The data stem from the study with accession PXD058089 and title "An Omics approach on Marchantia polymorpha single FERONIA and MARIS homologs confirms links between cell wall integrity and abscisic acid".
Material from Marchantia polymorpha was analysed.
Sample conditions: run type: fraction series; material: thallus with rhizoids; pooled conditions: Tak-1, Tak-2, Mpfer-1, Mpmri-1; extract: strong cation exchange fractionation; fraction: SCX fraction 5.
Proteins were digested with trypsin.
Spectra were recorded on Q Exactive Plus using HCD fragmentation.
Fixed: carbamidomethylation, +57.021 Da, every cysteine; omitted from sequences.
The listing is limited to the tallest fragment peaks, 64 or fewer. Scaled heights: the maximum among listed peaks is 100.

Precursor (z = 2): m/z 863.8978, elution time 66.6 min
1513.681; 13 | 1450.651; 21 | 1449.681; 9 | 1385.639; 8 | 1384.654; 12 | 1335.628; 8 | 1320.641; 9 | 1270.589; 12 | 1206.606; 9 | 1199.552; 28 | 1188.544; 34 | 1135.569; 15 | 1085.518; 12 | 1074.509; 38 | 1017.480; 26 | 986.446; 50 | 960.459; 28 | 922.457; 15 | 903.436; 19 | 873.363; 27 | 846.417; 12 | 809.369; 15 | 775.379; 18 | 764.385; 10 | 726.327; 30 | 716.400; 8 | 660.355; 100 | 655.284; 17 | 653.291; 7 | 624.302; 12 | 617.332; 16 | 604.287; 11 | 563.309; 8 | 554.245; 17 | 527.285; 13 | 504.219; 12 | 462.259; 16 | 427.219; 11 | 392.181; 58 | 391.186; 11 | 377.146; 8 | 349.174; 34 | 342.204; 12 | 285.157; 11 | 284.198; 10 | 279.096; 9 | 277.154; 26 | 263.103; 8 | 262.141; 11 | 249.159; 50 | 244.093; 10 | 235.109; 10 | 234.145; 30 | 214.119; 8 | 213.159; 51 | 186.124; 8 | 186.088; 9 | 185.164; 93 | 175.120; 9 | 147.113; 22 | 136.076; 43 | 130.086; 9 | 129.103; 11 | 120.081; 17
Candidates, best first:
* LYDFNGGGGADPTIDSK, 0.99
Modified residues: none
Formula: C75H111N19O28
Matched intensity: 54%
Protein: Peroxidase (AXG93_2956s1340, A0A176WCB9)
Residues: 214-230
Species: Marchantia polymorpha
Neutral mass: 1725.781 Da
Residues whose order the peaks leave open: L1-Y2
Annotation: imm F 120.08 | y1-H2O 129.10 | y1-NH3 130.09 | imm Y 136.08 | y1 147.11 | internal-GGA 186.09 | y2 234.15 | internal-DF-CO 235.11 | internal-GAD 244.09 | a2 249.16 | internal-DF 263.10 | b2 277.15 | internal-YD 279.10 | y3 349.17 | internal-DFN 377.15 | b3 392.18 | internal-DPTI 427.22 | y4 462.26 | y5 563.31 | b5 653.29 | y6 660.36 | y7 775.38 | y8 846.42 | y9 903.44 | y10 960.46 | y11 1017.48 | y12 1074.51 | y13 1188.54 | y14 1335.63 | y15 1450.65
Probable co-eluting peptide: VIENANVIM[Oxidation]ATYEDK, 2+, precursor 863.42. Ions: b2 213.16 | y2 262.14 | b3 342.20 | b5 527.29 | y4 554.25 | y6 726.33 | y7 873.36 | y8 986.45 | y9 1085.52 | y10 1199.55 | y11 1270.59 | y13 1513.68